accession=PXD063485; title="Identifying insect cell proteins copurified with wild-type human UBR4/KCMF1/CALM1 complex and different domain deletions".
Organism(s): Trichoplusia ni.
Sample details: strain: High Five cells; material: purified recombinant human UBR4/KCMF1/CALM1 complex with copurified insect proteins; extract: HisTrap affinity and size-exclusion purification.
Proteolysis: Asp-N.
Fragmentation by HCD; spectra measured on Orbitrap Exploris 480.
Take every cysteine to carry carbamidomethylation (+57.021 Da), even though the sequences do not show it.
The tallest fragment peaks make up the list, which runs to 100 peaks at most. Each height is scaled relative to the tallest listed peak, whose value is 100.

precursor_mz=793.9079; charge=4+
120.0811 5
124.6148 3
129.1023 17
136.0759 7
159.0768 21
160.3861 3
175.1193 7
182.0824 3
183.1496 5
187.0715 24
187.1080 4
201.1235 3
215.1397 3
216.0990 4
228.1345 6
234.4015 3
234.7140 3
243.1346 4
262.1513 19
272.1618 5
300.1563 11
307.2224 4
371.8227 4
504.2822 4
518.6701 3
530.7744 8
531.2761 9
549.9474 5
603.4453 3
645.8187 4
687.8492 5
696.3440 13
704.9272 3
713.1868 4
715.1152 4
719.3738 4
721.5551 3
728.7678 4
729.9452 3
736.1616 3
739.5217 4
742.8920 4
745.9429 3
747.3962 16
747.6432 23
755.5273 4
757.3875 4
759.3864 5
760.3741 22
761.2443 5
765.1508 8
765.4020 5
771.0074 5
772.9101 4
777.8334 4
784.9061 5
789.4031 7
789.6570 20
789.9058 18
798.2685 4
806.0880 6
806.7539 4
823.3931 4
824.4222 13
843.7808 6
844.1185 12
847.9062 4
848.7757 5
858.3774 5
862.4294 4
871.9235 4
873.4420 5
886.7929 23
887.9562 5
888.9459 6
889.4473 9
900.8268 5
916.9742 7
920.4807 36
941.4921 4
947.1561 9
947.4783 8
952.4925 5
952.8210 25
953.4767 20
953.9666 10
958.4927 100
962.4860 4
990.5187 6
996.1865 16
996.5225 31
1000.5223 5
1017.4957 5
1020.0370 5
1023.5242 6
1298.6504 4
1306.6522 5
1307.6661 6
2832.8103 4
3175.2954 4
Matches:
* DAINTEIRLIQEEKQTTEARAEELESR: 0.99
Mods: none; Monoisotopic mass: 3171.6008 Da; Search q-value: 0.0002; Source protein: Liprin-alpha-1 isoform X1 (LOC113500255, A0A7E5W8E7); Residues: 603-629; Species: Trichoplusia ni; Residues the ladder does not order: R8-I10, T17-E18, A19-E23, L24-E25
Ions assigned:
* 175.12 = y1
* 262.15 = y2
* 504.28 = y4
* 530.77 = y9^2
* 645.82 = y11^2
* 696.34 = y12^2
* 760.37 = y13^2
* 824.42 = y14^2
* 549.95 = y14^3
* 888.95 = y15^2
* 953.48 = y16^2
* 1017.50 = y17^2
* 806.09 = y20^3
* 843.78 = y21^3
* 886.79 = y22^3
* 920.48 = y23^3
* 958.49 = y24^3
* 996.19 = y25^3
* 747.40 = y25^4
* 765.15 = y26^4
* 187.07 = b2
* 300.16 = b3
* 159.08 = a2
* 272.16 = a3
* 789.40 = p-H2O^4
* 789.66 = p-NH3^4
* 215.14 = internal EI-CO
* 216.10 = internal NT
* 228.13 = internal IN
* 243.13 = internal EI
* 531.28 = y9^2 13C
* 747.64 = y25^4 13C
* 765.40 = y26^4 13C
* 789.91 = p-NH3^4 13C
* 844.12 = y21^3 13C
* 889.45 = y15^2 13C
* 996.52 = y25^3 13C